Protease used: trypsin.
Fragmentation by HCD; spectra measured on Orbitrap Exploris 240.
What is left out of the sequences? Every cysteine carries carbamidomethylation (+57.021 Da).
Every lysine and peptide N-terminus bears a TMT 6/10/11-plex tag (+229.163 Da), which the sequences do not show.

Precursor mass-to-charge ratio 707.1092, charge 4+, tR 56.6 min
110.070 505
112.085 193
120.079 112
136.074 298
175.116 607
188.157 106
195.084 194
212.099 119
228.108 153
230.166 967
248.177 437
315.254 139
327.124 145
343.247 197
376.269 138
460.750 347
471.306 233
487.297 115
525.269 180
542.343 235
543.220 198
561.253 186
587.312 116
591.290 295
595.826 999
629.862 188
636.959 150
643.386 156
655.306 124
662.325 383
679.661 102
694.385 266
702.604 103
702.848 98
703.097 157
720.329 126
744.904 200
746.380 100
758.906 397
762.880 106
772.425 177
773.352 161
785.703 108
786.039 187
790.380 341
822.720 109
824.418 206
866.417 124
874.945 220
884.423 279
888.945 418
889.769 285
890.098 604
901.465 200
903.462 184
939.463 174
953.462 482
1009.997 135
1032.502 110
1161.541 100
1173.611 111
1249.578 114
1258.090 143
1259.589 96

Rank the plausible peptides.
LQATEEKEEMEELQAYNRR
Conf.: 0.99

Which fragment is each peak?
112.085 imm. R-NH3
136.074 imm. Y
175.116 y1
230.166 intact tag
315.254 a1
343.247 b1
460.750 y7++
471.306 b2
487.297 internal EK
525.269 y8++
542.343 b3
591.290 y4-NH3
629.862 b7++
643.386 b4
655.306 y10++
662.325 y5-NH3
694.385 b8++
702.604 precursor-H2O++++
702.848 precursor-NH3++++
703.097 precursor-NH3++++ M+1
758.906 b9++
772.425 b5
785.703 y17+++
786.039 y17+++ M+1
790.380 y6-NH3
824.418 b10++
888.945 b11++
901.465 b6
903.462 y7-NH3
953.462 b12++
1009.997 b13++
1032.502 y8-NH3
1161.541 y9-NH3